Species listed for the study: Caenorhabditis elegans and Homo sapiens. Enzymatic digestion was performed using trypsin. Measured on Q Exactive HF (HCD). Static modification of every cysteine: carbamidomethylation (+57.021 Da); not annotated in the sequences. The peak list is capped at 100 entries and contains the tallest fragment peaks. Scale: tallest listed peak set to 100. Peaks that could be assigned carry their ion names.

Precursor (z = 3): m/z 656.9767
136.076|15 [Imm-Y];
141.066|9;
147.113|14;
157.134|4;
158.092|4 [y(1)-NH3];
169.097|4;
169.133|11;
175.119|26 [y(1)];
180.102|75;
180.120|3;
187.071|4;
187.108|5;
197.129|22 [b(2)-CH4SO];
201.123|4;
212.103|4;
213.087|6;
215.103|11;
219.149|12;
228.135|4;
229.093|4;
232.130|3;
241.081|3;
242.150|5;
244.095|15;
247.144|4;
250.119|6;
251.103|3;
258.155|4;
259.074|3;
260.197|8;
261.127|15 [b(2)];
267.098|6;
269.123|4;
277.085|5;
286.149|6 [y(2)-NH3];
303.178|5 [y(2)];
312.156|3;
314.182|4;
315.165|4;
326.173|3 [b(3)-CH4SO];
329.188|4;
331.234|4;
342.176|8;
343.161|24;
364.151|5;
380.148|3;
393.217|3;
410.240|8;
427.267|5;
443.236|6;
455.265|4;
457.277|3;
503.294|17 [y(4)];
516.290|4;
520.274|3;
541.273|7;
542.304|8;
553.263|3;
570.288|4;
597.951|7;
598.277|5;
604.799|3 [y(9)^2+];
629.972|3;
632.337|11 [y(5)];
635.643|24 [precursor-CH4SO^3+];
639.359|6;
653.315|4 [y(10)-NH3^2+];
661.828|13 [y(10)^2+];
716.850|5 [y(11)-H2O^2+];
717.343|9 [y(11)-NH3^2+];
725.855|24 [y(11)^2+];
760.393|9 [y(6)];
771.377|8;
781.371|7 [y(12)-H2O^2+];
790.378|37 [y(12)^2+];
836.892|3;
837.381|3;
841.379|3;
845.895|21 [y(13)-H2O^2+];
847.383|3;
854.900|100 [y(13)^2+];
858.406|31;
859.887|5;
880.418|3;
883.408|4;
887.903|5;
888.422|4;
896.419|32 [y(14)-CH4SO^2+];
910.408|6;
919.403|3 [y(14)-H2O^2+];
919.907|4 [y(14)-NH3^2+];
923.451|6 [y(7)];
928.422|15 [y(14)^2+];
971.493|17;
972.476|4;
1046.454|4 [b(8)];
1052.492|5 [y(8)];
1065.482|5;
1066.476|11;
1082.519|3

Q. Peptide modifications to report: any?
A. Yes: oxidation on M2.

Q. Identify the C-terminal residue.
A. Arginine, symbol R.

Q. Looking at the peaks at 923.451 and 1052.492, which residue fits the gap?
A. The difference is 129.041, which corresponds to glutamate (E), residue mass 129.043.

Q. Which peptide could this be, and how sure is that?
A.
#1 LM[Oxidation]EEQNREYQESLQR [99%]

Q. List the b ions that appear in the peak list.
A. b2 and b8.

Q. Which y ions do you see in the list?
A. y1, y2, y4, y5, y6, y7, y8, y9, y10, y11, y12, y13 and y14.